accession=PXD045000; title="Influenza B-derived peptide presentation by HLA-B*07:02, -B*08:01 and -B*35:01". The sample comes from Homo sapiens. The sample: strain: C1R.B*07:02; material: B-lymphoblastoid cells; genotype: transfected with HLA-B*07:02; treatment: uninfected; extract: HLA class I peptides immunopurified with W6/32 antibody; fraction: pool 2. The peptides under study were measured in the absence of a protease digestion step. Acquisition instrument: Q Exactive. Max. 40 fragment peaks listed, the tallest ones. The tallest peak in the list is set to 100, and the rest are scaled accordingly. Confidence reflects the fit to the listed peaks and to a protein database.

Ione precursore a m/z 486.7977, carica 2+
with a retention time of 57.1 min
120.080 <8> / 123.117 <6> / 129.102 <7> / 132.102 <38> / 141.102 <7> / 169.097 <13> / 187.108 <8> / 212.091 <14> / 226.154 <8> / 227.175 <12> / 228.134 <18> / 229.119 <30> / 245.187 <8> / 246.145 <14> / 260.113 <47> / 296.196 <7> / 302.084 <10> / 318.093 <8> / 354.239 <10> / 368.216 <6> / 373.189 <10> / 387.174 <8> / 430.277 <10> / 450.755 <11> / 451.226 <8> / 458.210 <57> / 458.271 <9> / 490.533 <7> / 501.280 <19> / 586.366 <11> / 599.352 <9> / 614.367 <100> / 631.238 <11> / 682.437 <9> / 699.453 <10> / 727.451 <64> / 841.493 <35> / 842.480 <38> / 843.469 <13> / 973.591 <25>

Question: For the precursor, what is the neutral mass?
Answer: 971.581 Da = 2 × (m/z − 1.00728).

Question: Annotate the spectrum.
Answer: [(120.080, "immonium F"), (132.102, "y1"), (226.154, "b2"), (227.175, "int(IL)"), (228.134, "y2-H2O"), (229.119, "y2-NH3"), (246.145, "y2"), (373.189, "int(PFGA)"), (501.280, "b5"), (599.352, "int(PFGAIL)"), (614.367, "b6"), (699.453, "a7"), (727.451, "b7"), (841.493, "b8")]

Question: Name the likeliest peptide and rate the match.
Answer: KPFGAILNL
Est. probability: 0.99

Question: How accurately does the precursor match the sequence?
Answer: The error is +0.5 ppm, given a calculated m/z of 486.7975.